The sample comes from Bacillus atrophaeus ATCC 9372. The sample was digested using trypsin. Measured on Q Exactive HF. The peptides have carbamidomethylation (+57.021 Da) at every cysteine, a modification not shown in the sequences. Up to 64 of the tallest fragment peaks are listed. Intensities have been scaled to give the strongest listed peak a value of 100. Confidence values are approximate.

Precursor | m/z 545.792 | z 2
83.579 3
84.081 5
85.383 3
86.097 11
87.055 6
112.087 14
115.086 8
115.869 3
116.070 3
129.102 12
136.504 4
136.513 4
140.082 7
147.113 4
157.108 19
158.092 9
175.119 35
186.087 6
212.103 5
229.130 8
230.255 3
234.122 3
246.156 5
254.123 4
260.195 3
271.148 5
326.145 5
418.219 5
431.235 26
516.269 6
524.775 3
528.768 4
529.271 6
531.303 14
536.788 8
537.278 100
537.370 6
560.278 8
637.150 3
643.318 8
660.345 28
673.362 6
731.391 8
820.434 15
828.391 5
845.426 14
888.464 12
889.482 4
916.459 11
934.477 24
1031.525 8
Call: RNFIEANAR
ID confidence: 99%
Molecular formula: C46H75N17O14 | Calculated monoisotopic mass: 1089.5679 Da | Intensity explained: 76% | Cleavages seen: 7 of 8 | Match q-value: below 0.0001 | Taxon: Bacillus atrophaeus | Neutral mass: 1089.569 Da | Stretches of unproven order: A6-N7
Assigned peaks: 537.278 precursor-NH3(2+), 175.119 y1, 660.345 b5, 431.235 y4, 934.477 y8, 157.108 y1-H2O, 820.434 y7, 845.426 b7, 112.087 imm. R-NH3, 531.303 b4, 888.464 a8, 86.097 imm. L/I, 916.459 b8, 158.092 y1-NH3, 560.278 y5, 536.788 precursor-H2O(2+), 229.130 y2-NH3, 643.318 b5-NH3, 673.362 y6, 186.087 int(AN), 87.055 imm. N, 246.156 y2, 271.148 b2, 418.219 b3, 254.123 b2-NH3